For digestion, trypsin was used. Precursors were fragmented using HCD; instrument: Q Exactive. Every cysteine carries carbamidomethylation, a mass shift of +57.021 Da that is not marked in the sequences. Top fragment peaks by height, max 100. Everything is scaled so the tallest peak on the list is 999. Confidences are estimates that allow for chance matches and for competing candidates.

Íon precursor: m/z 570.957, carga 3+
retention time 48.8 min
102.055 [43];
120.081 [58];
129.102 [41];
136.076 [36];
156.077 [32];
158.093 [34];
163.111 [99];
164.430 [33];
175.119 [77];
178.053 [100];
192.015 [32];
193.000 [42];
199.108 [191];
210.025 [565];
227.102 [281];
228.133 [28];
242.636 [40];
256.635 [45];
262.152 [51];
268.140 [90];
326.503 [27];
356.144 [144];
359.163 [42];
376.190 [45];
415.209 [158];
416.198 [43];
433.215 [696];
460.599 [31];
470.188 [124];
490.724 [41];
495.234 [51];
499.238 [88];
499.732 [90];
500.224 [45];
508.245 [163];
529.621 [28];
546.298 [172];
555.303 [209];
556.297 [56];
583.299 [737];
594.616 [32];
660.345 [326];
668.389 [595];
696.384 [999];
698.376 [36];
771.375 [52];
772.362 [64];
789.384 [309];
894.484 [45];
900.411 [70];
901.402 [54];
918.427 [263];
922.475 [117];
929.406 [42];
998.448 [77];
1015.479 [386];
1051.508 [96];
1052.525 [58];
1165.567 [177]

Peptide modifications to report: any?
Yes, it has cyclisation to pyroglutamate on the N-terminus.

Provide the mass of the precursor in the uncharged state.
1709.849 Da, obtained as 3 × (m/z − 1.00728).

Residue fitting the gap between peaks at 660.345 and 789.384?
The match is glutamate (E): gap 129.039, residue mass 129.043.

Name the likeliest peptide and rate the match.
[Gln->pyro-Glu]-QRFPALPEENIGNSR
P(correct): 0.99

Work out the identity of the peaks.
102.055,immonium E
120.081,immonium F
158.093,y1-NH3
175.119,y1
199.108,int PE-CO
227.102,int PE
228.133,int NI
256.635,b4++
262.152,y2
268.140,b2
356.144,int PEE
359.163,y3-NH3
376.190,y3
415.209,b3
433.215,y4
470.188,int PEEN
495.234,b4-NH3
499.238,y9-H2O++
499.732,y9-NH3++
508.245,y9++
546.298,y5
555.303,a5
583.299,b5
660.345,y6
668.389,a6
696.384,b6
771.375,y7-H2O
772.362,y7-NH3
789.384,y7
894.484,a8
900.411,y8-H2O
901.402,y8-NH3
918.427,y8
922.475,b8
998.448,y9-NH3
1015.479,y9
1051.508,b9
1165.567,b10